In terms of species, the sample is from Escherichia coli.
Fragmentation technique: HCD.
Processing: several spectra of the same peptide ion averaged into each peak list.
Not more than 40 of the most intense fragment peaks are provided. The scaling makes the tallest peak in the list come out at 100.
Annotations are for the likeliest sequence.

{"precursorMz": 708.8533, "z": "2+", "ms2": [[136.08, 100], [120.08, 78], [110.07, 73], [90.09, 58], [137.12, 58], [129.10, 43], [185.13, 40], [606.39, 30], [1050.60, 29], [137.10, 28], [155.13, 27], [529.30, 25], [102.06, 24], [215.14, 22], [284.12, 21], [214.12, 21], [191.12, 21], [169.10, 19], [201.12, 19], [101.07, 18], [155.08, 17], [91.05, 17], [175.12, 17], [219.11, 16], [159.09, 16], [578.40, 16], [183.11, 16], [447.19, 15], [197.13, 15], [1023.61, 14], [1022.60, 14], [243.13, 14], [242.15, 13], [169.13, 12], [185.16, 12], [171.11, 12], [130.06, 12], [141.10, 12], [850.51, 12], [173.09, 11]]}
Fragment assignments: 185.13 (y1 +R[Label:13C(6)15N(4)]), 219.11 (b2 +AF), 191.12 (a2), 101.07 (Imm-Q), 102.06 (Imm-E), 120.08 (Imm-F)
Proposed peptide: AFLQELQEASDR[Label:13C(6)15N(4)] - 60%